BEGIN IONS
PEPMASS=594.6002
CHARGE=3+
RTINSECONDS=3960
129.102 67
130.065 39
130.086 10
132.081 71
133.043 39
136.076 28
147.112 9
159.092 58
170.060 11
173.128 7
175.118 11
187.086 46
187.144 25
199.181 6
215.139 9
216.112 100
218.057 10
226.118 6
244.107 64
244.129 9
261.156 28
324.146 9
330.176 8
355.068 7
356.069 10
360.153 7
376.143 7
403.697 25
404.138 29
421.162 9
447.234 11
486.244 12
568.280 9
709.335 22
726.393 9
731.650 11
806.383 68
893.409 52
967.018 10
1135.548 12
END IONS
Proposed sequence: GWC[Carbamidomethyl]GWK[GG]SPDFWNK
Chance of being right: 99%
Could also be: none in contention
Modifications: carbamidomethylation on C3 and a diglycine remnant of ubiquitin on K6; Calculated mass: 1780.7780 Da; Intensity explained: 67%; Bonds covered: 9 of 12; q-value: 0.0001; Protein: Ufm1-specific protease 2 (Ufsp2, Q99K23); Position in protein: 434-446; Taxon: Mus musculus; Order taken from the database: G1-W2, G4-W5, D9-F10
Marked peaks:
y1-18	129.102
y1-17	130.086
immonium C(cam)	133.043
y1	147.112
immonium W	159.092
a2	216.112
int. C[Carbamidomethyl]G	218.057
b2	244.107
y2-17	244.129
y2	261.156
int. K[GG]S	330.176
int. PDF	360.153
a3	376.143
y6^2	403.697
b3	404.138
y3	447.234
int. GWK[GG]	486.244
y8^2	568.280
y5	709.335
y6	806.383
y7	893.409
y8	1135.548

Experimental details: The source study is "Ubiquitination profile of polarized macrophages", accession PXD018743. The material is from Mus musculus. Recorded for this sample: material: macrophages; treatment: vehicle (PBS); extract: K-ε-GG ubiquitin remnant peptide enrichment. The proteins had been digested by trypsin. The measurements used Q Exactive as the mass spectrometer and HCD for fragmentation.